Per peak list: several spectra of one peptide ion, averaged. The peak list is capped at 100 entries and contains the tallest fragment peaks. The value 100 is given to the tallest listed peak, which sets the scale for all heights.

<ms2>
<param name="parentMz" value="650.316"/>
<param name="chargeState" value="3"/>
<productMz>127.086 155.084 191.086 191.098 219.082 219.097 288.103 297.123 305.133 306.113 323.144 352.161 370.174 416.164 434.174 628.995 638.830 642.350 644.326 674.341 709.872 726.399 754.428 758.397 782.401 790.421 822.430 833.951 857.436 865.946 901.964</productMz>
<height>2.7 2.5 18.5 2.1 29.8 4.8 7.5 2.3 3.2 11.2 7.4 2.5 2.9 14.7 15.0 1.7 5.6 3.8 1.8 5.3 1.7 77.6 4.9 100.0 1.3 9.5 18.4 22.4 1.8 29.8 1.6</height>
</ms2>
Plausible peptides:
1) M(+15.99)ASQPAASGASRPATVQM(+15.99)R: 90%
Modified residues: oxidation on M1 and oxidation on M18
Theoretical neutral mass: 1947.9255 Da
Stretches of unproven order: M1-A2, S8-R19
Marked peaks: b2-CH4SO = 155.08; a2 = 191.09; b2 = 219.08; b3-H2O = 288.10; y2-NH3 = 305.13; b3 = 306.11; b4-CH4SO = 370.17; b4-H2O = 416.16; b4 = 434.17; parent-CH4SO^3 = 629.00; y12^2 = 638.83; y13-CH4SO^2 = 642.35; parent-H2O^3 = 644.33; y13^2 = 674.34; y14^2 = 709.87; y15-CH4SO^2 = 726.40; y7-CH4SO = 754.43; y15^2 = 758.40; y16-CH4SO^2 = 790.42; y16^2 = 822.43; y17-CH4SO^2 = 833.95; y17-NH3^2 = 857.44; y17^2 = 865.95

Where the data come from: The specimen is from Zea mays. Fragmentation type: CID.